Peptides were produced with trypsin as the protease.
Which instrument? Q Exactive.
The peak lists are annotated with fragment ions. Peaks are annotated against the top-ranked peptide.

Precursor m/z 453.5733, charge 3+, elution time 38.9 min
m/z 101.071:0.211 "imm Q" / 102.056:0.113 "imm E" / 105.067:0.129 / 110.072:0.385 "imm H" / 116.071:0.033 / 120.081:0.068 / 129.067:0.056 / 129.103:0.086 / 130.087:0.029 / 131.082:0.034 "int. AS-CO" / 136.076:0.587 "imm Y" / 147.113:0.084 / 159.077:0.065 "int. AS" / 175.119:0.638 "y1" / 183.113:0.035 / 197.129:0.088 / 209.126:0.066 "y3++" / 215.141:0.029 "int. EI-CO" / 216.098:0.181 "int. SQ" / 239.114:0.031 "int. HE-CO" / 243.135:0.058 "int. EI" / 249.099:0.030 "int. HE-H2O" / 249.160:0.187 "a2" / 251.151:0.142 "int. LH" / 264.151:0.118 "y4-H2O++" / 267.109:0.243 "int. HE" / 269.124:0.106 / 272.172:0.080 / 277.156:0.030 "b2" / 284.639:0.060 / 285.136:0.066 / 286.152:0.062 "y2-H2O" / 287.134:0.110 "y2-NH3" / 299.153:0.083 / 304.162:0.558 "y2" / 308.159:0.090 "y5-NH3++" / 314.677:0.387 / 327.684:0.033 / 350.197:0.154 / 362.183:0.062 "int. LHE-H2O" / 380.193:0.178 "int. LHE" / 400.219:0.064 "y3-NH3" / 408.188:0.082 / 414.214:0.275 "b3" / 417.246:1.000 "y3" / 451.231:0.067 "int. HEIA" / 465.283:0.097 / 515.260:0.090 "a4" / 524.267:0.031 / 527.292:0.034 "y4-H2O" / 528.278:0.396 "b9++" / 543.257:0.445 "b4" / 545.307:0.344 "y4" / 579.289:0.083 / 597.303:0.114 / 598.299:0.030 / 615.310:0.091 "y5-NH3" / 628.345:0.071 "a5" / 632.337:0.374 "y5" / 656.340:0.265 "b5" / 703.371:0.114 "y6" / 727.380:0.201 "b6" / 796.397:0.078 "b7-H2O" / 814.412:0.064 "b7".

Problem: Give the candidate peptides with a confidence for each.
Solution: YLHEIASQIER (confidence 0.99)